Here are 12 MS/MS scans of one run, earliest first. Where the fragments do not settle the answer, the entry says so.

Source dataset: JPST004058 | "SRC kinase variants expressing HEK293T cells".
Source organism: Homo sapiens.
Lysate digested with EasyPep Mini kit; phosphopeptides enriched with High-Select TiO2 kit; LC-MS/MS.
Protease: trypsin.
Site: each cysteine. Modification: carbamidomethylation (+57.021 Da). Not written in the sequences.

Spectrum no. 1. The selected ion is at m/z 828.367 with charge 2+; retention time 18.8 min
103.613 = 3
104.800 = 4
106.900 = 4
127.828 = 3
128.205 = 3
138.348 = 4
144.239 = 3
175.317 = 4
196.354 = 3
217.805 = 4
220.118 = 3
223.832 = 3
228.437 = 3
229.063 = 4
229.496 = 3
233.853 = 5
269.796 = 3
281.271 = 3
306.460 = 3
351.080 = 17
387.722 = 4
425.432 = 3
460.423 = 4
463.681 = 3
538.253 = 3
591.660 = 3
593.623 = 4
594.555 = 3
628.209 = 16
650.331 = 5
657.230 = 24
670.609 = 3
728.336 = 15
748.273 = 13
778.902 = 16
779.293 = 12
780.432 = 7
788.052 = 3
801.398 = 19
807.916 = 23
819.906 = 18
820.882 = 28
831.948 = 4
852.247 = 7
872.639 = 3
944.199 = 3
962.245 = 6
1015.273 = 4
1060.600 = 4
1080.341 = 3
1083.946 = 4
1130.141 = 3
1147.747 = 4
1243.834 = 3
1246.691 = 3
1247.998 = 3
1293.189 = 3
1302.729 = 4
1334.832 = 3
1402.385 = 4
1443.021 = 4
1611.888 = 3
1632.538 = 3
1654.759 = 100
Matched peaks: no assignments
Proposed peptide: unassigned
Neutral mass: 1654.719 Da

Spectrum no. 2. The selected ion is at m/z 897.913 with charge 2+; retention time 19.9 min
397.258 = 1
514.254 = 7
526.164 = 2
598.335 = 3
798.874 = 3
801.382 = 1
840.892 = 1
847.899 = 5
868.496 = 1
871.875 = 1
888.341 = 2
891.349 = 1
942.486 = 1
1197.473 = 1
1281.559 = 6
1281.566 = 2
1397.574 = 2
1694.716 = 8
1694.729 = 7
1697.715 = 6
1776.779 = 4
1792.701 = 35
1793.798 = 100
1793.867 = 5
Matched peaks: no assignments
Proposed peptide: no reliable match
Neutral mass: 1793.811 Da

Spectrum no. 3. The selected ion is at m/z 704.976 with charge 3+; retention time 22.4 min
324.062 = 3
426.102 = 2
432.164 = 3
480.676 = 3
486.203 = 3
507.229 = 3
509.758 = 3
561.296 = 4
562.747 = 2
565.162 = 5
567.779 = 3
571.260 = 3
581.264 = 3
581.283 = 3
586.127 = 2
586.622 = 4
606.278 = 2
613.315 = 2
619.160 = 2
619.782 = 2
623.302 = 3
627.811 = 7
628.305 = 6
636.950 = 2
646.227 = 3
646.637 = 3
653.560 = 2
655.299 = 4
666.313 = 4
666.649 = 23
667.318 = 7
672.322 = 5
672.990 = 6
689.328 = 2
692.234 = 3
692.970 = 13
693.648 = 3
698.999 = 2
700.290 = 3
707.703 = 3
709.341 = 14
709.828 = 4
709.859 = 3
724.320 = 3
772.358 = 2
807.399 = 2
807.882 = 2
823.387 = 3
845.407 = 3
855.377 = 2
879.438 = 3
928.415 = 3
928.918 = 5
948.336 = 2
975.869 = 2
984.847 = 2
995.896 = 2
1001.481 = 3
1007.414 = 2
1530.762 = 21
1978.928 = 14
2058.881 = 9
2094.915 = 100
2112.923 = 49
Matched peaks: 561.296 -> y4+; 507.229 -> y8++; 571.260 -> y9++ +Q; 627.811 -> y10++ +L; 709.341 -> y11++ +Y; 1530.762 -> y12+ +I; 928.415 -> y15++ +SGT(+79.97); 562.747 -> y9-NH3++; 807.399 -> y13-H3PO4++; 879.438 -> y15-H3PO4++; 565.162 -> b5-H2O+; 672.322 -> precursor-H3PO4+++; 2112.923 -> precursor+; 928.918 -> y15++ 13C
Proposed peptide: EQSGT(+79.97)IYLQHADEEREK
Conf.: more likely than not, 65%
Competing matches: EQS(+79.97)GTIYLQHADEEREK, less likely, 30%
Neutral mass: 2111.906 Da

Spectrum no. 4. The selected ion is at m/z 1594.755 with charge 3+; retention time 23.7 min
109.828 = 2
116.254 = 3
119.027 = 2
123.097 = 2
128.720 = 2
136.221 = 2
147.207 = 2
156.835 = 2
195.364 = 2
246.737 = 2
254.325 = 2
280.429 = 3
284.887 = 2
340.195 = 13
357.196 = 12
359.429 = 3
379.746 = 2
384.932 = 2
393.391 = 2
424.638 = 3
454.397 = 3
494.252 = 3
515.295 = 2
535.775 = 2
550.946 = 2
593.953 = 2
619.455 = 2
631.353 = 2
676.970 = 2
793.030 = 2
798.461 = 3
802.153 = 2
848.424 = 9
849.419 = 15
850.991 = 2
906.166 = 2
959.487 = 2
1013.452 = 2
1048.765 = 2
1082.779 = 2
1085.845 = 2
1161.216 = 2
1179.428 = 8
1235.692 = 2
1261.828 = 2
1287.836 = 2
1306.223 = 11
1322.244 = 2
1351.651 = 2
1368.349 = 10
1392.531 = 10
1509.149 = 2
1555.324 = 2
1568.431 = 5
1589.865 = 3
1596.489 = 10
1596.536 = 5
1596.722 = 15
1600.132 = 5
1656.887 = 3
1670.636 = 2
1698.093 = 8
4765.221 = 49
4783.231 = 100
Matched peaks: no assignments
Proposed peptide: no confident match
Neutral mass: 4781.243 Da

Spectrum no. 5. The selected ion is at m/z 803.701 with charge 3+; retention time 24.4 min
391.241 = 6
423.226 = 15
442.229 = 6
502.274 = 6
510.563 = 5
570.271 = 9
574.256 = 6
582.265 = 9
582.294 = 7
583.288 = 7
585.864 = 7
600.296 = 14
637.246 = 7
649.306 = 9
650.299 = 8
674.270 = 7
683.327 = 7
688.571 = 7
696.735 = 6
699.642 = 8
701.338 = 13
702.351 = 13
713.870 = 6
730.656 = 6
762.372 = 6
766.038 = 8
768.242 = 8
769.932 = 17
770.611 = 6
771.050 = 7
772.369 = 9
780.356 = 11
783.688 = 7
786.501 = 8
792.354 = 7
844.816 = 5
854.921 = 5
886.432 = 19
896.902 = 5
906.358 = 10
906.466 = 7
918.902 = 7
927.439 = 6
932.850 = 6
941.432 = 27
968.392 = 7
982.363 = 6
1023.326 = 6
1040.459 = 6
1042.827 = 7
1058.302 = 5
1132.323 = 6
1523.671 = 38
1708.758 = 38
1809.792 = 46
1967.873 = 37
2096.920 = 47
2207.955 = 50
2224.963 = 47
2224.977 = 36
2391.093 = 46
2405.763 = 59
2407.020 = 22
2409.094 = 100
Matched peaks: 391.241 -> y3+ +PFK; 423.226 -> y7++; 649.306 -> y11++; 1523.671 -> y13+ +PE; 1708.758 -> y15+ +GQ; 1809.792 -> y16+ +T; 1967.873 -> y18+ +SA; 2096.920 -> y19+ +E; 699.642 -> y19+++; 2224.977 -> y20+ +Q; 442.229 -> b4+; 600.296 -> b6+ +SA; 701.338 -> b7+ +T; 886.432 -> b9+ +GQ; 896.902 -> y16-NH3++; 1040.459 -> y19-NH3++; 2207.955 -> y20-NH3+; 582.294 -> b6-H2O+; 683.327 -> b7-H2O+; 771.050 -> precursor-H3PO4+++; 2409.094 -> precursor+
Proposed peptide: ALQESATGQPEPTSS(+79.97)PDNKPFK
Conf.: about even, 55%
Competing matches: ALQESATGQPEPTS(+79.97)SPDNKPFK, less likely, 20%; ALQESATGQPEPT(+79.97)SSPDNKPFK, less likely, 10%
Neutral mass: 2408.081 Da

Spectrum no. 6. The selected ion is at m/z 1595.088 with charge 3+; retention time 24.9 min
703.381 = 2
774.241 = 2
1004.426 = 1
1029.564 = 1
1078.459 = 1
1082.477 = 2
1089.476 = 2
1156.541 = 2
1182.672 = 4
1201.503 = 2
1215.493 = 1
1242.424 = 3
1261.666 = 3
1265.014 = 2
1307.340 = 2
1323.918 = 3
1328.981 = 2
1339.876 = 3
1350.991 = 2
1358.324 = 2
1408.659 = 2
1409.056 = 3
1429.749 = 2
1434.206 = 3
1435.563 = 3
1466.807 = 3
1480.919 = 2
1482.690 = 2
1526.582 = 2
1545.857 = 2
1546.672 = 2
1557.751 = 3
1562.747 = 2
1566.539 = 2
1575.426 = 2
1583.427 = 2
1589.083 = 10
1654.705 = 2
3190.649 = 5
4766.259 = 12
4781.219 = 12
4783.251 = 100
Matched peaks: no assignments
Proposed peptide: no reliable match
Neutral mass: 4782.242 Da

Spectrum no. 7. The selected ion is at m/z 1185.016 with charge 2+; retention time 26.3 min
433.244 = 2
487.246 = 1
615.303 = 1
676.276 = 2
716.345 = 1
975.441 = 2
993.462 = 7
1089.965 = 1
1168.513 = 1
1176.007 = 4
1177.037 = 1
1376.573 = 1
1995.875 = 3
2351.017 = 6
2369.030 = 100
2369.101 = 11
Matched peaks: 433.244 -> y4+; 676.276 -> y5+ +Y(+79.97); 1376.573 -> y12+; 1995.875 -> y17+; 487.246 -> b5+; 615.303 -> b6+ +Q; 716.345 -> b7+ +T; 993.462 -> b9+ +NY; 975.441 -> b9-H2O+; 1176.007 -> precursor-H2O++; 2369.030 -> precursor+
Proposed peptide: SSAQLQTNYPSSDNSLY(+79.97)TNAK
Conf.: more likely than not, 75%
Competing matches: none
Neutral mass: 2368.017 Da

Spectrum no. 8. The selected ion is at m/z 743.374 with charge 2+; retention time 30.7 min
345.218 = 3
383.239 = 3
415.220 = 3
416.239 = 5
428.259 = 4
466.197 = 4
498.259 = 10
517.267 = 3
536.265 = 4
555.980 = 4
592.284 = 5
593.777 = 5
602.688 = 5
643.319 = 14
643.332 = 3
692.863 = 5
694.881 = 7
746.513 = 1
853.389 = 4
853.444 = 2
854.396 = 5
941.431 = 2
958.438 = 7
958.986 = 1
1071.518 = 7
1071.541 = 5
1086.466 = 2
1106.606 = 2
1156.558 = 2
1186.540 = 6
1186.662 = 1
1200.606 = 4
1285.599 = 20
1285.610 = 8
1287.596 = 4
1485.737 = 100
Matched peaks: 958.438 -> y7+; 1071.518 -> y8+ +L; 536.265 -> y8++; 1186.540 -> y9+ +D; 593.777 -> y9++; 1285.610 -> y10+ +V; 643.319 -> y10++; 415.220 -> b4+; 1086.466 -> b9+; 383.239 -> y3-NH3+; 853.389 -> y6-H2O+; 854.396 -> y6-NH3+; 941.431 -> y7-NH3+; 1485.737 -> precursor+
Proposed peptide: TVVDLSEVY(+79.97)KPR
Conf.: highly likely, 90%
Competing matches: none
Elemental formula: C63H105N16O23P; Bonds covered: 5 of 11; Neutral mass: 1484.733 Da

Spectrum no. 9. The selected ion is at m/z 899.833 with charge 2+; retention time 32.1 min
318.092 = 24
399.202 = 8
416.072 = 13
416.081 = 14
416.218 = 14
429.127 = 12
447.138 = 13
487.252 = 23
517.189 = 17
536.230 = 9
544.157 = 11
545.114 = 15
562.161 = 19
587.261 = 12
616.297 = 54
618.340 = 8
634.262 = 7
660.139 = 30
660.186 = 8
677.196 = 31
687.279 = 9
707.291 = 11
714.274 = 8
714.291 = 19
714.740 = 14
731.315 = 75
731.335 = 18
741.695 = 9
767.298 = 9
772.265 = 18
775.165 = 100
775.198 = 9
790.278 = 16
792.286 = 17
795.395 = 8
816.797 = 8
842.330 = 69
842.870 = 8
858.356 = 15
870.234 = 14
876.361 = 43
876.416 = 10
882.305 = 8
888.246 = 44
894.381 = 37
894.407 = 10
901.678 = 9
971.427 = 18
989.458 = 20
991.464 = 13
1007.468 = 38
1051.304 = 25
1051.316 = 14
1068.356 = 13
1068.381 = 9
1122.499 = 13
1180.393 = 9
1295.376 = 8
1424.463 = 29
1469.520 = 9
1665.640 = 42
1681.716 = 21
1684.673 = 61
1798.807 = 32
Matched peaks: no assignments
Proposed peptide: no reliable match
Neutral mass: 1797.651 Da

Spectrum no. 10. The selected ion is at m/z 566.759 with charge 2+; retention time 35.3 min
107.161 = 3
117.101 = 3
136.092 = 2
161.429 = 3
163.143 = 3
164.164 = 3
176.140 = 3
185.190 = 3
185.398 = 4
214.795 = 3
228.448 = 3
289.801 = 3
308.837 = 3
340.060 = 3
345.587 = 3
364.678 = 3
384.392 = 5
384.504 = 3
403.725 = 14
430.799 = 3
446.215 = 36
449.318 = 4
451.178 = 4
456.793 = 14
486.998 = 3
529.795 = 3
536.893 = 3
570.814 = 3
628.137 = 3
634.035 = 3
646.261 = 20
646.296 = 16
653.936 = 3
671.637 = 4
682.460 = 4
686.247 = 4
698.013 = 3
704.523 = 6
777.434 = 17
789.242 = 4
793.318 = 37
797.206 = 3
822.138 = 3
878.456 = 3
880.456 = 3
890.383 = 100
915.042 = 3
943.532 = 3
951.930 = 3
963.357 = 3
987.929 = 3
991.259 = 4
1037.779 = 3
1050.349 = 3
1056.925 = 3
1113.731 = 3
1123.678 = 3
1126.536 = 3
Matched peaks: no assignments
Proposed peptide: not identified
Neutral mass: 1131.503 Da

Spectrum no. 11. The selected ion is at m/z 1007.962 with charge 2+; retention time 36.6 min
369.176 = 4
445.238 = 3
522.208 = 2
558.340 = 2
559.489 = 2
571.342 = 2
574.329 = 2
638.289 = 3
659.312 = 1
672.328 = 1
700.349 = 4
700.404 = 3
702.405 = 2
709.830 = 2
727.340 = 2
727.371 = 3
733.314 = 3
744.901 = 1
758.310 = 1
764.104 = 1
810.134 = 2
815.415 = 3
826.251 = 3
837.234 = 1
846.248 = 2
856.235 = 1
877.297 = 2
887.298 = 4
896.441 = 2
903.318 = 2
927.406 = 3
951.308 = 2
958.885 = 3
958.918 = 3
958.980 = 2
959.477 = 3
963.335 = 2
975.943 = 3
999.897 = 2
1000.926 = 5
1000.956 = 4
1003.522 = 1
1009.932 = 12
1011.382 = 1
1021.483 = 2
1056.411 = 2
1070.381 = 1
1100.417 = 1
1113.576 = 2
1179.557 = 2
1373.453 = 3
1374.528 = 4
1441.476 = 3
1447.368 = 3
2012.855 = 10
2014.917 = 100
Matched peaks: 700.404 -> y6+; 815.415 -> y7+ +D; 958.980 -> precursor-H3PO4++; 2014.917 -> precursor+; 959.477 -> precursor-H3PO4++ 13C
Proposed peptide: IKTEPSS(+79.97)PLS(+79.97)DPSDIIR
Conf.: less likely, 15%
Competing matches: IKT(+79.97)EPSSPLS(+79.97)DPSDIIR, less likely, 10%; IKTEPS(+79.97)SPLS(+79.97)DPSDIIR, less likely, 10%; IKT(+79.97)EPSS(+79.97)PLSDPSDIIR, less likely, 10%
Neutral mass: 2013.909 Da

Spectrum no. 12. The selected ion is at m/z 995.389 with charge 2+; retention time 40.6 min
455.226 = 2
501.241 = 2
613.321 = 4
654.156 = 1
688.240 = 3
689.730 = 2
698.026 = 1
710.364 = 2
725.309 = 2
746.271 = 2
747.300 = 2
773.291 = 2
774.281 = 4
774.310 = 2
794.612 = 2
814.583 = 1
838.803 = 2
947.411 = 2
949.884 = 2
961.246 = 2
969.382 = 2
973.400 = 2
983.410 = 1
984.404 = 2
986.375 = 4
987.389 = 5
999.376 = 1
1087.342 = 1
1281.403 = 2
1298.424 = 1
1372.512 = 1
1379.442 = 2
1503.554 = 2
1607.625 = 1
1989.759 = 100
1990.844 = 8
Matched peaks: no assignments
Proposed peptide: no confident match
Neutral mass: 1988.763 Da